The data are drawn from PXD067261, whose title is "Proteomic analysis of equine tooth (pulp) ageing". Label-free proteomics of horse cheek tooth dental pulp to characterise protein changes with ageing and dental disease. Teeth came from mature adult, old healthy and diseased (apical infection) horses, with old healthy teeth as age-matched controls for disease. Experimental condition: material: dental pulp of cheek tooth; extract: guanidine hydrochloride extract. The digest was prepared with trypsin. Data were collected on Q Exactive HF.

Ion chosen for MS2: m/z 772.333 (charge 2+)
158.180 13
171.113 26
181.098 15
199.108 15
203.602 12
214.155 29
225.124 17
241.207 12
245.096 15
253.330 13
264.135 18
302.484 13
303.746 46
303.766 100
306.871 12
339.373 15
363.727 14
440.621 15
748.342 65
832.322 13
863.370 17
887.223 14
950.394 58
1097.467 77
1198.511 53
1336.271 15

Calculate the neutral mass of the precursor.
Result 1542.651 Da; calc: (m/z − 1.00728) × 2.

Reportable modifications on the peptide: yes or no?
Yes, as follows: oxidation on M3 and carbamidomethylation on C12.

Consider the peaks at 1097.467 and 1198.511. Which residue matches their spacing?
Between the peaks lies a gap of 101.044, matching threonine (T), for which the residue mass is 101.048.

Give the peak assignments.
y(6) 748.342
y(7) +D 863.370
y(8) +S 950.394
y(9) +F 1097.467
y(10) +T 1198.511
b(2) +TP 199.108
b(2)-H2O 181.098
a(2) 171.113
int PM(+15.99) 245.096

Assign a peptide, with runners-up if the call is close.
1) TPM(+15.99)TFSDAENVC(+57.02)R, confident, 99%

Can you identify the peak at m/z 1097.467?
The signal at m/z 1097.467 corresponds to y(9), namely the last 9 residues (FSDAENVCR), charge 1+.